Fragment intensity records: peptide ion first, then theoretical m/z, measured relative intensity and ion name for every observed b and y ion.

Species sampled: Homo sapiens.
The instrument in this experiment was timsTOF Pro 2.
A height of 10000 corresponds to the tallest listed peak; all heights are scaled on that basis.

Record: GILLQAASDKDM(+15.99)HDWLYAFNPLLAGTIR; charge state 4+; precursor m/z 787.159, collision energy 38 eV
446.272 (5474) <y4>
517.309 (6416) <y5>
525.340 (8208) <b5>
596.377 (6699) <b6>
630.393 (10000) <y6>
743.477 (4529) <y7>
840.530 (5566) <y8>
849.401 (8115) <b15²⁺>
954.573 (6792) <y9>
987.475 (5757) <b17²⁺>
1017.517 (8018) <y17²⁺>
1022.993 (8018) <b18²⁺>
1258.618 (8960) <b22²⁺>
1259.630 (5000) <b12>
1431.716 (849) <y25²⁺>

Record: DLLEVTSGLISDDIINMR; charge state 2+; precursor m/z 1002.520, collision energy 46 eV
342.202 (6992) <b3>
420.202 (6831) <y3>
471.245 (6831) <b4>
533.286 (5039) <y4>
570.313 (7969) <b5>
671.361 (5933) <b6>
758.393 (7559) <b7>
761.397 (5205) <y6>
815.415 (894) <b8>
876.424 (5610) <y7>
928.499 (10000) <b9>
963.456 (4714) <y8>
1076.541 (6343) <y9>
1246.646 (5205) <y11>
1533.794 (4390) <y14>

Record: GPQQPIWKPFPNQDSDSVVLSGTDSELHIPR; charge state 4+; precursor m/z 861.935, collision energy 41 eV
272.172 (4182) <y2>
283.140 (5884) <b3>
385.256 (2876) <y3>
411.199 (1372) <b4>
606.304 (6665) <y11²⁺>
635.399 (4053) <y5>
662.846 (5947) <y12²⁺>
764.441 (5293) <y6>
807.415 (3792) <b7>
851.473 (3269) <y7>
860.926 (588) <b15²⁺>
862.944 (4771) <y16²⁺>
906.460 (5752) <y17²⁺>
918.439 (2484) <b16²⁺>
1028.003 (2810) <y19²⁺>
1067.548 (2681) <y9>
1085.025 (8496) <y20²⁺>
1124.569 (10000) <y10>
1179.631 (3594) <b10>
1207.085 (588) <y22²⁺>
1211.601 (3792) <y11>
1255.612 (2681) <y23²⁺>
1324.686 (3071) <y12>